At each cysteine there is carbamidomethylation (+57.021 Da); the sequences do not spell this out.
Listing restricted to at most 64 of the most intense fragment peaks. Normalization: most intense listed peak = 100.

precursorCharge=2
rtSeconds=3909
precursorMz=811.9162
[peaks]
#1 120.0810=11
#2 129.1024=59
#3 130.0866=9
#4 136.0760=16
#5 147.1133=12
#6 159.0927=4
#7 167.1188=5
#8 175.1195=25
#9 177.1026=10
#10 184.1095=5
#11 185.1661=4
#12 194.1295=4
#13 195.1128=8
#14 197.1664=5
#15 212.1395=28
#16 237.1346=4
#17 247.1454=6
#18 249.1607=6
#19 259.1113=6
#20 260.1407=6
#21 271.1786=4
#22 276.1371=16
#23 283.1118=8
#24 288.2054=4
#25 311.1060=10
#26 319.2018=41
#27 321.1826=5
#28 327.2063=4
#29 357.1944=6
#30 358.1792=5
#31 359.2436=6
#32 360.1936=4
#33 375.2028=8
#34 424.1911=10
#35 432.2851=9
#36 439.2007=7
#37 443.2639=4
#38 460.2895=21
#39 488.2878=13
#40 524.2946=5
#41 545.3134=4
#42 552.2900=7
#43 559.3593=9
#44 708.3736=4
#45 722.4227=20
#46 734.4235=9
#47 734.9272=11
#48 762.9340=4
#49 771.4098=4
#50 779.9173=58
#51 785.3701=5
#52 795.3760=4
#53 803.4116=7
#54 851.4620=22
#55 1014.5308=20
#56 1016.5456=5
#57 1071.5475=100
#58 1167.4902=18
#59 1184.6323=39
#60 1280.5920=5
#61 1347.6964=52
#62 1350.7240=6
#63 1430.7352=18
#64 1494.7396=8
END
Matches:
* KM[+15.9949]YLGYEYVTAIR - 99%
Molecular formula: C75H115N17O21S
Precursor mass error: +0.3 ppm
Matched intensity: 65%
Bonds covered: 12 of 12
Protein match: Serotransferrin (TF, P02787)
Measured neutral mass: 1621.818 Da
Specificity: one end was not made by the enzyme
Fragment ions: 136.0760 = imm. Y, 175.1195 = y1, 212.1395 = b2-CH4SO, 259.1113 = b2-NH3, 271.1786 = y2-NH3, 276.1371 = b2, 283.1118 = internal-M[+15.9949]Y-CO, 288.2054 = y2, 311.1060 = internal-M[+15.9949]Y, 359.2436 = y3, 375.2028 = b3-CH4SO, 424.1911 = internal-M[+15.9949]YL, 439.2007 = b3, 443.2639 = y4-NH3, 460.2895 = y4, 488.2878 = b4-CH4SO, 524.2946 = a4, 545.3134 = b5-CH4SO, 552.2900 = b4, 559.3593 = y5, 708.3736 = b6-CH4SO, 722.4227 = y6, 779.9173 = precursor-CH4SO²⁺, 803.4116 = precursor-NH3²⁺, 851.4620 = y7, 1014.5308 = y8, 1071.5475 = y9, 1184.6323 = y10, 1347.6964 = y11, 1430.7352 = y12-CH4SO, 1494.7396 = y12

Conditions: The sample was taken from Homo sapiens. Sample details: material: wound fluid; clinical group: fingertip amputation wound; treatment: silicone finger cap. The sample was digested using trypsin. Acquisition instrument: Q Exactive HF.